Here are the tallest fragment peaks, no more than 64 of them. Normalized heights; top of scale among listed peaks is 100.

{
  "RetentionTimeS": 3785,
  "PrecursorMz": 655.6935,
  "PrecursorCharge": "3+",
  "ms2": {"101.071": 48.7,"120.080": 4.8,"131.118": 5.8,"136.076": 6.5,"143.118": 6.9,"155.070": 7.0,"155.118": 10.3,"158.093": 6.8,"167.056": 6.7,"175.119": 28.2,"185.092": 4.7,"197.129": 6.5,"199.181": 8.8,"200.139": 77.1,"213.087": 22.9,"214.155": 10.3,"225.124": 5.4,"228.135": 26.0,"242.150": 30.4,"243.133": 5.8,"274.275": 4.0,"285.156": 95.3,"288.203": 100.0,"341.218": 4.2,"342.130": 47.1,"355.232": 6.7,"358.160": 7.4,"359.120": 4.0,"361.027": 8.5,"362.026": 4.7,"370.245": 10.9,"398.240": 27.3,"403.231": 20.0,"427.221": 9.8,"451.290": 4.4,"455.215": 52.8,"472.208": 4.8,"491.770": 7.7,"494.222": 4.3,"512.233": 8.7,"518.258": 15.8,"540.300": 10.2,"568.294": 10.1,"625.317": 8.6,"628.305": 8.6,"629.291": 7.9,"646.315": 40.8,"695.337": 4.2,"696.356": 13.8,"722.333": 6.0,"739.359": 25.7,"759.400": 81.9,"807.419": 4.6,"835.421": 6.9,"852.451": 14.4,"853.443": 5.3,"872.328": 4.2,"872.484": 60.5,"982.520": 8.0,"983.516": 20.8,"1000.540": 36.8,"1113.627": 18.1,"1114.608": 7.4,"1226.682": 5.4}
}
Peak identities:
- 175.119: y1
- 288.203: y2
- 403.231: y3
- 518.258: y4
- 646.315: y5
- 759.400: y6
- 872.484: y7
- 1000.540: y8
- 1113.627: y9
- 228.135: b2
- 285.156: b3
- 398.240: b4
- 739.359: b7
- 852.451: b8
- 158.093: y1-NH3
- 628.305: y5-H2O
- 629.291: y5-NH3
- 983.516: y8-NH3
- 491.770: y8-H2O++
- 101.071: a1
- 200.139: a2
- 370.245: a4
- 185.092: int(PD-CO)
- 213.087: int(PD)
- 214.155: int(LQ-CO)
- 225.124: int(EL-H2O)
- 242.150: int(LQ)
- 243.133: int(EL)
- 342.130: int(PDE)
- 355.232: int(LLQ)
- 358.160: int(DEL)
- 359.120: int(QDD)
- 455.215: int(LPDE)
- 696.356: int(PDELLQ)
Peptide candidates: {"(+57.02)-AVGLPDELLQILQDDLR": 0.65}

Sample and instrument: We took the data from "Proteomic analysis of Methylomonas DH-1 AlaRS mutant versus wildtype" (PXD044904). The sample under study is from Methylomonas sp. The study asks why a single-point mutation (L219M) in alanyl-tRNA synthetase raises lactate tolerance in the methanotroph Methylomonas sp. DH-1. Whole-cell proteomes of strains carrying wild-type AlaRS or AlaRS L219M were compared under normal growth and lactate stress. Experimental condition: strain: DH-1; material: cells; medium: nitrate mineral salts medium with 20% methane. Digestion protease: trypsin. These are HCD spectra acquired on Q Exactive Plus.